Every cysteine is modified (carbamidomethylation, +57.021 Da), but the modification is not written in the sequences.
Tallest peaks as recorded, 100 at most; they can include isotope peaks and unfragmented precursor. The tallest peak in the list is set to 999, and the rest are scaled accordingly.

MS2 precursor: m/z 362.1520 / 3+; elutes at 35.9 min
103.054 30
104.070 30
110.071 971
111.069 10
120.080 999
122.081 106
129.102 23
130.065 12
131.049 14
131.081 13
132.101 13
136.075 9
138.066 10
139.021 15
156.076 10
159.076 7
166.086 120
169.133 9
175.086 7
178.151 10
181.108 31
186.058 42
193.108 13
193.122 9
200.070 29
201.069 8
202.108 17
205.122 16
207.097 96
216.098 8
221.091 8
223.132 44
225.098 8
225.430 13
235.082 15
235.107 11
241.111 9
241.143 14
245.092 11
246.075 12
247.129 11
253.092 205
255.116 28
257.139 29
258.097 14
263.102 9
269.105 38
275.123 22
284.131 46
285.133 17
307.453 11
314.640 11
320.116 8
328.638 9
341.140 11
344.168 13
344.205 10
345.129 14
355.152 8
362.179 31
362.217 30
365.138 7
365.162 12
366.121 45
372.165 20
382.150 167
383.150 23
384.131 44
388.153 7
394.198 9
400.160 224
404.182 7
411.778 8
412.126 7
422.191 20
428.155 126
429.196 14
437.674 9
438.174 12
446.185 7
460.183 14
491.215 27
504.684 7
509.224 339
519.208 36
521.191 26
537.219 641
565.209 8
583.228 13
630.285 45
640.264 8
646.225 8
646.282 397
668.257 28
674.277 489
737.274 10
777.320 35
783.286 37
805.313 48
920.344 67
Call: HDFHHMNF, almost certain, 99%
Calculated mass: 1083.4345 Da; Intensity explained: 77%; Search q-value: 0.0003; Protein match: Methylsterol monooxygenase 1 (MSMO1, Q15800); Position in protein: 250-257
Marked peaks: Imm-H at 110.07, Imm-F at 120.08, y1 at 166.09, a2 at 225.10, b2-H2O at 235.08, internal HM-CO at 241.11, internal HH-CO at 247.13, b2 at 253.09, internal FH-CO at 257.14, y2-NH3 at 263.10, internal HM at 269.11, internal HH at 275.12, internal FH at 285.13, b5-H2O++ at 328.64, a3 at 372.17, b3-H2O at 382.15, internal HMN at 383.15, b3 at 400.16, internal FHH at 422.19, b7++ at 460.18, a4 at 509.22, b4-H2O at 519.21, b4 at 537.22, a5 at 646.28, y5-NH3 at 668.26, b5 at 674.28, a6 at 777.32, b6 at 805.31

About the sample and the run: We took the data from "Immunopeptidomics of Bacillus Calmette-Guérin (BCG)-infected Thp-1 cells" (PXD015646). The sample: organism: Homo sapiens infected with Mycobacterium bovis BCG; strain: THP-1; material: macrophage-like cells (PMA-differentiated); treatment: infection with BCG-GFP; extract: HLA class I-bound peptides (W6/32 immunoprecipitation); fraction: pooled odd HPLC fractions. The experiment did not involve protease digestion of the sample. Source instrument: Orbitrap Fusion Lumos.